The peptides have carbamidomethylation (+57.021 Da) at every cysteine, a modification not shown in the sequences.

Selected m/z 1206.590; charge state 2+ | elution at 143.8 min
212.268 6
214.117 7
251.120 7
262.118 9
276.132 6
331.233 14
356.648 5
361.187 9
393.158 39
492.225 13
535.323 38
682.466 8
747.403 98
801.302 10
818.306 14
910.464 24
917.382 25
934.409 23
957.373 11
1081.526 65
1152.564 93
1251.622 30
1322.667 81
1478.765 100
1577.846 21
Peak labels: 214.117 int NV, 251.120 a2, 262.118 int FN, 276.132 int GFA, 331.233 y3, 361.187 int FNV, 393.158 b3, 492.225 b4, 535.323 y5, 747.403 y7, 818.306 b7-NH3, 910.464 y8, 917.382 b8-NH3, 934.409 b8, 1081.526 y10, 1152.564 y11, 1251.622 y12, 1322.667 y13, 1478.765 y15, 1577.846 y16
Interpretation: MFNVNDNVGVAVAGNYPDGFALK (confidence 99%)
Share of listed intensity explained: 95%
Bond coverage: 12 of 22
From protein: Proteasome subunit alpha type-3 (pas-7, Q09583)
Residues: 67-89
Order taken from the database: M1-N3, N5-N7, G9-V10, G14-N15, P17-D18, G19-F20, A21-K23

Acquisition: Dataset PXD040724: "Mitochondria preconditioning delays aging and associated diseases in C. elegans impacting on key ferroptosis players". Species sampled: Caenorhabditis elegans. Sample conditions: material: whole worms; extract: tryptic digest of worm lysate. The protease used was trypsin. Instrument used: Q Exactive.